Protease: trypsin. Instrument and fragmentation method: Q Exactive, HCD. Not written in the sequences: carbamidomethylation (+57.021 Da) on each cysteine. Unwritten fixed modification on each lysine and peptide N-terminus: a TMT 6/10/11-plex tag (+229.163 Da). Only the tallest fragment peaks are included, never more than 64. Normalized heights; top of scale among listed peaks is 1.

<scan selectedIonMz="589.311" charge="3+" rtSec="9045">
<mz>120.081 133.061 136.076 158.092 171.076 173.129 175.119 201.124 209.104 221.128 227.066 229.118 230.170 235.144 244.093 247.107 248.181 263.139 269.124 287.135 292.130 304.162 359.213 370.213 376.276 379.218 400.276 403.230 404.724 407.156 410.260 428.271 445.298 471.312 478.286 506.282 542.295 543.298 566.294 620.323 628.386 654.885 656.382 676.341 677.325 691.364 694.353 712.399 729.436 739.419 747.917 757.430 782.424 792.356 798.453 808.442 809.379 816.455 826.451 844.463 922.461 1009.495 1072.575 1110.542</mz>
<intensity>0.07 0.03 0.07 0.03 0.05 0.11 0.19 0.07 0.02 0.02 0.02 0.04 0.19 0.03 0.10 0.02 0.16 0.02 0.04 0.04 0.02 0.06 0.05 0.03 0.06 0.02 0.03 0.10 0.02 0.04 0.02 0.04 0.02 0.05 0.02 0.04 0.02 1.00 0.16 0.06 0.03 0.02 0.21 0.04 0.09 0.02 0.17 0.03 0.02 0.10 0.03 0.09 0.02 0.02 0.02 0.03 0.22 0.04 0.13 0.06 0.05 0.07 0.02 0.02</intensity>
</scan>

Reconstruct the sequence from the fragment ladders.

The precursor ion at m/z 589.311 carries charge 3+, so its neutral mass is 1764.911 Da.

Beginning at water plus a proton (19.018), read the y ions from the C-terminus:
y1 175.119: +156.101 = R
y2 304.162: +129.043 = E
y3 403.230: +99.068 = V
y4 566.294: +163.064 = Y
y5 694.353: +128.059 = Q
y6 809.379: +115.026 = D
y7 922.461: +113.082 = L/I
y8 1009.495: +87.034 = S
y9 1110.542: +101.047 = T
From the final y ion to the full peptide (MH+): 655.38 = a gap, not read here

Starting from a proton (1.007), the b series reads from the N-terminus:
b2 428.271: +427.264 = tentatively P + T, after taking off the terminal +229.16, order unknown
b3 543.298: +115.027 = D
b4 656.382: +113.084 = L/I
b5 757.430: +101.048 = T
b6 844.463: +87.033 = S
b8 1072.575: +228.112 = tentatively D + L/I, or E + V, or M + P, order unknown

Putting the steps together: (427.264 Da)DLTSLDQYVER. This is not a full sequence. Any L could be I.

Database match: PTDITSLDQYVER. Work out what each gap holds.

427.264 = [+229.1629]-PT (calculated 427.263)
The whole peptide comes to 1764.910 Da, against 1764.911 measured.

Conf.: 99%
Peak labels: {"imm Y": 136.076, "y1-NH3": 158.092, "internal SL-CO": 173.129, "y1": 175.119, "internal SL": 201.124, "internal DI": 229.118, "tag ion": 230.170, "internal YV-CO": 235.144, "internal DQ": 244.093, "internal YV": 263.139, "y2-NH3": 287.135, "internal QY": 292.130, "y2": 304.162, "a2": 400.276, "y3": 403.230, "internal DQY": 407.156, "b2-H2O": 410.260, "b2": 428.271, "b3": 543.298, "y4": 566.294, "a4": 628.386, "b4": 656.382, "y5-H2O": 676.341, "y5-NH3": 677.325, "y5": 694.353, "a5": 729.436, "b5-H2O": 739.419, "b5": 757.430, "y6-NH3": 792.356, "y6": 809.379, "b6-H2O": 826.451, "b6": 844.463, "y7": 922.461, "y8": 1009.495, "b8": 1072.575, "y9": 1110.542}